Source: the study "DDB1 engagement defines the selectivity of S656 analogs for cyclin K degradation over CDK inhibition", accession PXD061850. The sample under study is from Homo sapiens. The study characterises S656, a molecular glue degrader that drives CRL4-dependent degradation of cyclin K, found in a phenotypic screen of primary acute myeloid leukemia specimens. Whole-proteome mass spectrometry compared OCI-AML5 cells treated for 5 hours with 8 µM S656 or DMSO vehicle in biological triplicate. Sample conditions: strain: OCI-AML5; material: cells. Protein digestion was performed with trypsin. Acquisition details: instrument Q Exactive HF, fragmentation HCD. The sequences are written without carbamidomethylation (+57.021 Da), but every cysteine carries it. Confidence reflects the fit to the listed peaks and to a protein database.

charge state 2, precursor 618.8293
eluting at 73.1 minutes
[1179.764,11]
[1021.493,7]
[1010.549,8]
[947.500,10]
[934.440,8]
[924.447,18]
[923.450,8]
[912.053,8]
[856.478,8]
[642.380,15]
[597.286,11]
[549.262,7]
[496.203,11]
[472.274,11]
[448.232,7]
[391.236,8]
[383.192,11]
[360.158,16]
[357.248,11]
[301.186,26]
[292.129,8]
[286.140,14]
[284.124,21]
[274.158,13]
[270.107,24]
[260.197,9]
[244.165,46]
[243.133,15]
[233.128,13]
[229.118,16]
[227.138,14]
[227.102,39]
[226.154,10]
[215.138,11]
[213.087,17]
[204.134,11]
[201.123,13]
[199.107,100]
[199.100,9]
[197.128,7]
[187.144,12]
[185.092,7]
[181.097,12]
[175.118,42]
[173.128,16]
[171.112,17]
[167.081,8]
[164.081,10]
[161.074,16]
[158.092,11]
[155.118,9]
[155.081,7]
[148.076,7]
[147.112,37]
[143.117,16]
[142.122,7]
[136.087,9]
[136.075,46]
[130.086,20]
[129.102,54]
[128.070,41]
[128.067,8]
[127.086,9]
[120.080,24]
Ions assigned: y1+ +K 147.112, y2+ +P 244.165, y3+ +L 357.248, y4+ +D 472.274, y6+ +AV 642.380, y8+ +DV 856.478, y10+ +GP 1010.549, b2+ +(+26)-AE 227.102, b3+ +G 284.124, b5+ +PD 496.203, y1-H2O+ 129.102, y1-NH3+ 130.086, y2-H2O+ 226.154, y2-NH3+ 227.138, a2+ 199.107, internal GPD 270.107, internal DVA 286.140, internal PDVA 383.192, internal PDVAVD 597.286
Rank 1: (+26)-AEGPDVAVDLPK
Estimated confidence: 85%
Not ruled out: something unlisted (15%)
Modified residues: an acetaldehyde adduct on the N-terminus; Share of listed intensity explained: 43%; Protein: Neuroblast differentiation-associated protein AHNAK (AHNAK, Q09666); Measured neutral mass: 1235.644 Da; Residues whose order the peaks leave open: A1-E2, A7-V8